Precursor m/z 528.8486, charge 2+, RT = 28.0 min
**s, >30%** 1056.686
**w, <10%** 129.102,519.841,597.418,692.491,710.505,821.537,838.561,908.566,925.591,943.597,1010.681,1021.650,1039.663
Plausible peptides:
  KLRAKLQSL	secure
Modifications: none; Matched intensity: 89%; Bond coverage: 4 of 8; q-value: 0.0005; Source protein: Sperm-associated antigen 5 (SPAG5, Q96R06); Location: 552-560; Organism: Homo sapiens; Measured neutral mass: 1055.683 Da; Stretches of unproven order: K1-K5
Fragment annotation: parent-18^2+ 519.84 | b5 597.42 | b6-18 692.49 | b6 710.51 | b7-17 821.54 | b7 838.56 | b8-17 908.57 | b8 925.59 | parent 1056.69

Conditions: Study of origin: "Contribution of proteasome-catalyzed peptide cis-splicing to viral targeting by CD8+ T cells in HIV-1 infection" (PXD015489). The sample was obtained from Homo sapiens. The sample: strain: C8166; material: T cell line cells; treatment: uninfected; extract: HLA class I-bound peptides (W6/32 immunoprecipitation). Was there a digestion step? No, the peptides were measured without protease treatment. Instrument = Orbitrap Fusion Lumos.